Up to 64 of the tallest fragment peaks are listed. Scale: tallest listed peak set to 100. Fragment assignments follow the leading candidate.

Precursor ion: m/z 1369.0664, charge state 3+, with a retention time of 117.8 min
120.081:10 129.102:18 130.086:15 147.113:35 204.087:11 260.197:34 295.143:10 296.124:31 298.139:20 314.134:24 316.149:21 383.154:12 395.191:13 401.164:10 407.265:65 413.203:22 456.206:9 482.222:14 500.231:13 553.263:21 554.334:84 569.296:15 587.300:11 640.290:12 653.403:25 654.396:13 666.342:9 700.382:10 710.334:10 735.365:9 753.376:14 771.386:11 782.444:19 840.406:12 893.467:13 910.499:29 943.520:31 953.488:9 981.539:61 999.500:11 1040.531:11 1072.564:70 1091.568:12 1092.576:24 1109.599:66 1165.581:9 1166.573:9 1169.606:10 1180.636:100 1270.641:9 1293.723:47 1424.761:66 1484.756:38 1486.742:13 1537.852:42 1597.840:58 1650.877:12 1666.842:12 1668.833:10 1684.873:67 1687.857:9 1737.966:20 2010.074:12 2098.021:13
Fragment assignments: 147.113 [y1]; 260.197 [y2]; 407.265 [y3]; 554.334 [y4]; 653.403 [y5]; 782.444 [y6]; 910.499 [y7]; 981.539 [y8]; 1109.599 [y9]; 1180.636 [y10]; 1293.723 [y11]; 1424.761 [y12]; 1537.852 [y13]; 1737.966 [y15]; 316.149 [b3]; 587.300 [b6]; 700.382 [b7]; 943.520 [b9]; 1072.564 [b10]; 1169.606 [b11]; 1484.756 [b14]; 1597.840 [b15]; 1684.873 [b16]; 999.500 [b19^2]; 129.102 [y1-H2O]; 130.086 [y1-NH3]; 893.467 [y7-NH3]; 1092.576 [y9-NH3]; 1650.877 [y30-H2O^2]; 298.139 [b3-H2O]; 569.296 [b6-H2O]; 1040.531 [b20-NH3^2]; 295.143 [int(FF)]; 296.124 [int(PDT-H2O)]; 314.134 [int(PDT)]; 401.164 [int(SPDT)]; 413.203 [int(PTVD)]; 120.081 [F immonium]
Leading candidate: DTVLSALSREPTVDISPDTVGTLSLIMLAQAQEVFFLK
Est. probability: 0.99
Modified residues: none; Formula: C184H302N44O59S; Mass error: +1.7 ppm; Intensity explained: 81%; Cleavages seen: 24 of 37; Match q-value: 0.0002

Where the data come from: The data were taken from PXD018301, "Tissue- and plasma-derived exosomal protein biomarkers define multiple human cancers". Organisms in this study: Homo sapiens and Mus musculus. Sample conditions: strain: 4T1 (breast cancer cell line); material: exosomes from cell culture supernatant; extract: sequential ultracentrifugation, tryptic digest. Digestion enzyme: trypsin. Fragmentation: HCD.